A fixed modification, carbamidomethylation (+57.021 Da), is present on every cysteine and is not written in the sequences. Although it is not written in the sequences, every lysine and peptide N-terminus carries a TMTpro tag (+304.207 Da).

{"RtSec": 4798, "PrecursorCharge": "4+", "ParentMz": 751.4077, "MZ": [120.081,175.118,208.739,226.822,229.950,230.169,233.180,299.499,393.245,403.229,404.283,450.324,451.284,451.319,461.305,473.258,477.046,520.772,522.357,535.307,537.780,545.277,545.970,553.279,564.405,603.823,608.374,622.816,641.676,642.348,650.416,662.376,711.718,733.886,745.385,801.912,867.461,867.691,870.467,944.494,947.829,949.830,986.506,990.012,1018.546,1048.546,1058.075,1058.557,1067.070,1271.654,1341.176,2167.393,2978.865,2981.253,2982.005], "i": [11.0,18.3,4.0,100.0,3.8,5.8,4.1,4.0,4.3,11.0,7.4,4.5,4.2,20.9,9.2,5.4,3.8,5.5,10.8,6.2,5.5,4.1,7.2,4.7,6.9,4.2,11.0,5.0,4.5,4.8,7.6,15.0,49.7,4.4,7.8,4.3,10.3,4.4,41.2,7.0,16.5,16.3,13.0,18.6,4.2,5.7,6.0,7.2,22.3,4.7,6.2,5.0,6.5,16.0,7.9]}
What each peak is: 120.081 [imm F] | 175.118 [y(1)] | 403.229 [y(3)] | 404.283 [b(1)] | 461.305 [b(2)] | 473.258 [y(8)^2+] | 537.780 [y(9)^2+] | 545.970 [y(11)^3+] | 608.374 [b(3)] | 641.676 [y(14)^3+] | 711.718 [y(16)^3+] | 867.461 [b(18)^3+] | 870.467 [b(5)] | 1018.546 [y(15)^2+] | 1058.075 [b(14)^2+] | 1058.557 [y(16)-NH3^2+] | 1067.070 [y(16)^2+] | 1271.654 [y(19)^2+]
Sequences that fit: {"VGFFN(+0.98)PIASEKEEGTRLDLDR": 0.98}
Mods: deamidation on N5 | Molecular formula: C121[13C]14H214N30[15N]4O42 | Calculated mass: 3001.6006 Da | Error: +0.4 ppm

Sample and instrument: Protein cleavage by trypsin. What were the spectra measured on? Orbitrap Fusion Lumos.